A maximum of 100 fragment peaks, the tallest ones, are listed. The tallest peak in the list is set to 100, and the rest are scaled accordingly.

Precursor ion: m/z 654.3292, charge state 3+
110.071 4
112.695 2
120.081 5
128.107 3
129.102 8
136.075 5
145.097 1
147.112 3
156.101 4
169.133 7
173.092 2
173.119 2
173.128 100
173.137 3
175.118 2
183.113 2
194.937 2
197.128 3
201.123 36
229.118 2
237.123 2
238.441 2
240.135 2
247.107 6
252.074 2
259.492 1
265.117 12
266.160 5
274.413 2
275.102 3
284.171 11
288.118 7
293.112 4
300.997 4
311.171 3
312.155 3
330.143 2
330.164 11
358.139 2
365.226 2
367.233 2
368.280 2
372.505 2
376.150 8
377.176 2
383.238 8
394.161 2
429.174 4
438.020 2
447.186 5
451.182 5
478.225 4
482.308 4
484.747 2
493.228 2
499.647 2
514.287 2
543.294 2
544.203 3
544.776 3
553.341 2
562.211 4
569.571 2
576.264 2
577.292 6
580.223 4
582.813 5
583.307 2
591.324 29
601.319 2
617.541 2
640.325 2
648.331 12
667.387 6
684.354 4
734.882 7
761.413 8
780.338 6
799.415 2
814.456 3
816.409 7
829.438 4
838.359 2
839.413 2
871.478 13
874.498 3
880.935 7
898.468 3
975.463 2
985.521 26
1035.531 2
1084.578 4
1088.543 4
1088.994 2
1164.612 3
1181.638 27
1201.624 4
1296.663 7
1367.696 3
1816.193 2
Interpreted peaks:
147.112 y1 +K
284.171 y2 +H
383.238 y3 +V
482.308 y4 +V
553.341 y5 +A
667.387 y6 +N
814.456 y7 +F
871.478 y8 +G
985.521 y9 +N
1084.578 y10 +V
1181.638 y11 +P
591.324 y11++
1296.663 y12 +D
1367.696 y13 +A
684.354 y13++
734.882 y14++ +T
816.409 y15++ +Y
880.935 y16++ +E
201.123 b2 +TV
330.164 b3 +E
493.228 b4 +Y
780.338 b7 +TAD
129.102 y1-H2O
266.160 y2-H2O
365.226 y3-H2O
484.747 y9-NH3++
1164.612 y11-NH3
582.813 y11-NH3++
640.325 y12-NH3++
183.113 b2-H2O
312.155 b3-H2O
576.264 b5-H2O
173.128 a2
648.331 prec-H2O+++
145.097 internal-TA-CO
169.133 internal-PV-CO
173.092 internal-TA
197.128 internal-PV
229.118 internal-VE
237.123 internal-YT-CO
247.107 internal-YT-H2O
265.117 internal-YT
275.102 internal-EY-H2O
288.118 internal-TAD
293.112 internal-EY
311.171 internal-PVN
376.150 internal-EYT-H2O
394.161 internal-EYT
451.182 internal-YTAD
110.071 imm(H)
120.081 imm(F)
136.075 imm(Y)
Possible peptides:
#1 TVEYTADPVNGFNAVVHK (99%)
Calculated mass: 1959.9690 Da | Mass error: -1.7 ppm | Cleavages seen: 16 of 17 | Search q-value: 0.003 | Measured neutral mass: 1959.966 Da | Residues the ladder does not order: T1-V2

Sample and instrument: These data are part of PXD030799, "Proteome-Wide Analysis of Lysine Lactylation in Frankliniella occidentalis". Taxonomy: Frankliniella sp. BIOUG14947-G11. Sample conditions: material: whole insect; extract: anti-lactyllysine immunoaffinity enrichment. Digestion was done with trypsin. Spectra from Q Exactive HF, fragmentation method HCD.